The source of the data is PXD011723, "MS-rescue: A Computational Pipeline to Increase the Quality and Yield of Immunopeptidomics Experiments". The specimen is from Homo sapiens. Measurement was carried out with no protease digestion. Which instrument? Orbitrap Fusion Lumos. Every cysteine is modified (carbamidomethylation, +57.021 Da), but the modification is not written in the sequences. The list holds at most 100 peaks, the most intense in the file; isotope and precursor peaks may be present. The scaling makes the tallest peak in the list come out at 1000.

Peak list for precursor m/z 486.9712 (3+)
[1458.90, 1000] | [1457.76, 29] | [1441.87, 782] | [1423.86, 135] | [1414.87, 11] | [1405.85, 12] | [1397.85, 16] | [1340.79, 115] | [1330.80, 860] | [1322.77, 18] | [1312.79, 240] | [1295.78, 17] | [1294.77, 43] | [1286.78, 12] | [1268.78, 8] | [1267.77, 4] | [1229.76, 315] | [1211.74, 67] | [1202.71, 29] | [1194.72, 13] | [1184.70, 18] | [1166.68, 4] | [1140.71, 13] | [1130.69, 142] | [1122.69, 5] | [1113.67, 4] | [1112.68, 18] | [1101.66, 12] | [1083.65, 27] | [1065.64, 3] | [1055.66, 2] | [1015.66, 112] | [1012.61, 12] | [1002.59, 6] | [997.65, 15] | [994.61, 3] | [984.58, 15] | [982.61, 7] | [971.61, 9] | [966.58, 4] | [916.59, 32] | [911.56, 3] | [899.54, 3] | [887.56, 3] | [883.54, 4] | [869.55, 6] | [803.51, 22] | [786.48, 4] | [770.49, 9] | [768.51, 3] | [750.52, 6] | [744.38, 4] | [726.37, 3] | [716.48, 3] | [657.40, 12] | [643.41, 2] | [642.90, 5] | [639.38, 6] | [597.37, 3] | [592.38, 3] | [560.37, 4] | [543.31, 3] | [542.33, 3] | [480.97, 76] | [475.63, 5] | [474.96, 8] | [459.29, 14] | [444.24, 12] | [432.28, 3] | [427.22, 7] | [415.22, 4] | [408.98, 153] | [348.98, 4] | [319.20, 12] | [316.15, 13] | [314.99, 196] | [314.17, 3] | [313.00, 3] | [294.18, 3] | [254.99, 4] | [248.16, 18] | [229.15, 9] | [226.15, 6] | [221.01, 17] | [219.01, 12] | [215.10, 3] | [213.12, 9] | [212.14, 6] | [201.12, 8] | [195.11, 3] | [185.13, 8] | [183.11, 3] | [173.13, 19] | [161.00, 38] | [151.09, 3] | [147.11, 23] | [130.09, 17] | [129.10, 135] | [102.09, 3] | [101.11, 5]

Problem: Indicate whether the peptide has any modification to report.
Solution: No modifications to list.

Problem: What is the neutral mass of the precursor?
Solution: (m/z − 1.00728) × 3 = 1457.892 Da.

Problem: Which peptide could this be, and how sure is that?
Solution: KTVDVLSRKLATK
Probability correct: 0.99

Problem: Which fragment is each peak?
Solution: parent+ at 1458.90; y12+ at 1330.80; y11+ at 1229.76; b12+ at 1312.79; y10+ at 1130.69; y1-H2O+ at 129.10; y9+ at 1015.66; parent-H2O+++ at 480.97; b11+ at 1211.74; b12-H2O+ at 1294.77; y8+ at 916.59; y1+ at 147.11; y7+ at 803.51; int. TV-CO at 173.13; y2+ at 248.16; y10-H2O+ at 1112.68; y1-NH3+ at 130.09; b12-H2O+ M+1 at 1295.78; y9-H2O+ at 997.65; b10+ at 1140.71; int. TVD at 316.15; b11-NH3+ at 1194.72; b4+ at 444.24; y3+ at 319.20; b2-NH3+ at 213.12; int. LA at 185.13; int. TV at 201.12; b4-NH3+ at 427.22; b2-H2O+ at 212.14; b10-H2O+ at 1122.69; a1+ at 101.11; int. TVDV at 415.22; y10-NH3+ at 1113.67; y5+ at 560.37; y7-NH3+ at 786.48; y4+ at 432.28; int. VD at 215.10; int. TV-H2O at 183.11; int. VDV at 314.17; b5+ at 543.31; y6+ at 716.48; b11-H2O++ at 597.37

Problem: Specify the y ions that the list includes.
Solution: y1, y2, y3, y4, y5, y6, y7, y8, y9, y10, y11 and y12.

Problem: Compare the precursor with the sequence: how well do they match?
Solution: The calculated m/z is 486.9716, so the error is -0.8 ppm.

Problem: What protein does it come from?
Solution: Cell division cycle 7-related protein kinase (CDC7, O00311), residues 312 to 324.